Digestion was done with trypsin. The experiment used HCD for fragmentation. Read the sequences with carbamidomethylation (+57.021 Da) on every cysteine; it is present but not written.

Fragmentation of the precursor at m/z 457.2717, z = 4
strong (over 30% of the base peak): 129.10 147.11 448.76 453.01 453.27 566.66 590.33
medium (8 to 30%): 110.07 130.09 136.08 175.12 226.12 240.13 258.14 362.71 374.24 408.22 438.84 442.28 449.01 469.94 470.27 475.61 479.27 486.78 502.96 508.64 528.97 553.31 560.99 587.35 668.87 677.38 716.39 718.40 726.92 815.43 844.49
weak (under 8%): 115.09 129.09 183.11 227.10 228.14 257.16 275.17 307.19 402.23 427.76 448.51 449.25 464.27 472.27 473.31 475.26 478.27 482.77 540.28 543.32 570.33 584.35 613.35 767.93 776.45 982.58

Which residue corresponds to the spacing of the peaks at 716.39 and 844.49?
They sit 128.10 apart, and that matches lysine (K) (residue mass 128.09).

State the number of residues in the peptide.
Length: 15 residues.

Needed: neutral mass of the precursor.
Multiplying (m/z − 1.00728) by 4 gives a neutral mass of 1825.058 Da.

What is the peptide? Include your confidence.
KLRQSQLQKENVVQK - 99%

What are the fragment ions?
y_1 147.11
y_2 275.17
y_3 374.24
y_4 473.31
y_5 587.35
y_6 716.39
y_7 844.49
y_8++ 486.78
y_9++ 543.32
y_13+++ 528.97
y_14+++ 566.66
b_5++ 307.19
b_7++ 427.76
b_8 982.58
b_11++ 677.38
b_12++ 726.92
b_13++ 776.45
y_1-H2O 129.10
y_1-NH3 130.09
y_2-H2O 257.16
y_2-NH3 258.14
y_5-NH3 570.33
y_8-NH3++ 478.27
b_6-NH3++ 362.71
b_11-NH3++ 668.87
b_12-NH3++ 718.40
b_13-NH3++ 767.93
precursor-NH3++++ 453.01
internal VQ 228.14
precursor-NH3++++ M+1 453.27

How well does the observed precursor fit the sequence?
The calculated value is m/z 457.2706, and the resulting error is +2.4 ppm.

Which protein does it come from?
Transcriptional repressor p66-beta (GATAD2B, Q8WXI9), residues 185 to 199.

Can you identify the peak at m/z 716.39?
m/z 716.39: y_6, the last 6 residues (ENVVQK), charge 1+.

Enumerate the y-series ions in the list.
y1, y2, y3, y4, y5, y6, y7, y8, y9, y13 and y14.